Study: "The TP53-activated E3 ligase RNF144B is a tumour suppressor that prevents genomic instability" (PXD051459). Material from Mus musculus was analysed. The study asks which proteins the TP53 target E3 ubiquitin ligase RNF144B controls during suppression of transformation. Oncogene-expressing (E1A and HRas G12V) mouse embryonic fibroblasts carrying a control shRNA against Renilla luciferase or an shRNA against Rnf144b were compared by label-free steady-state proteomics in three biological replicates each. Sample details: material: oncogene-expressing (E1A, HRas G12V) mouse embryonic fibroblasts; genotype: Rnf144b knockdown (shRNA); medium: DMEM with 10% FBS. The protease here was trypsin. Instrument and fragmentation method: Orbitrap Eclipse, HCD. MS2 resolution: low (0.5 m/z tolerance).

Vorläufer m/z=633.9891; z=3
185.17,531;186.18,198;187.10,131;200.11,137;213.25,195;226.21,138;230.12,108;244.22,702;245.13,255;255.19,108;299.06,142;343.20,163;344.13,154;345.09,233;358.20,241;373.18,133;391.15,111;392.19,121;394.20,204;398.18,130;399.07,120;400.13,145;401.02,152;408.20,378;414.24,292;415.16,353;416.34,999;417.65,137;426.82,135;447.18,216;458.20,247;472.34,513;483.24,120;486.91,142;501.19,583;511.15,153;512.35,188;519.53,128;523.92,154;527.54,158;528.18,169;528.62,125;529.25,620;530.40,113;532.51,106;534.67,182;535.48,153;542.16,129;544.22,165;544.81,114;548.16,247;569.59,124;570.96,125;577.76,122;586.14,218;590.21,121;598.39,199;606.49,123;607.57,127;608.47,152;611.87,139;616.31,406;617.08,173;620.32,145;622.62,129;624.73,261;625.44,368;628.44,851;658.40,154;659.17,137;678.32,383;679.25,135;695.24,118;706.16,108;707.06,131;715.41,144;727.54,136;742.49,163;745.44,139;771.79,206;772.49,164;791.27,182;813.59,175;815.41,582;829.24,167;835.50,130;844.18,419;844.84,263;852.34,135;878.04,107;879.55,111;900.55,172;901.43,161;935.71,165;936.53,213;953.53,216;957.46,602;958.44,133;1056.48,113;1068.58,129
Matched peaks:
- 244.22: y(2) +PK
- 358.20: y(3) +N
- 742.49: y(7)
- 900.55: y(9) +SA
- 957.46: y(10) +G
- 611.87: y(12)++ +HQ
- 678.32: b(5)
- 815.41: b(6) +H
- 472.34: b(7)++ +Q
- 501.19: b(8)++ +G
- 608.47: b(11)++ +SAG
- 343.20: a(3) or y(6)++
- 408.20: b(6)++ or y(12)+++
- 679.25: b(5) 13C
- 958.44: y(10) 13C
Proposed sequence: RLTFC[Carbamidomethyl]HQGSAGVLDNPK
Probability: 0.99
Molecular formula: C81H130N26O25S
Monoisotopic mass: 1898.9421 Da
Backbone bonds with an ion: 8 of 16
Organism: Mus musculus
Measured neutral mass: 1898.945 Da
Order taken from the database: R1-C5, S9-A10, V12-D14, P16-K17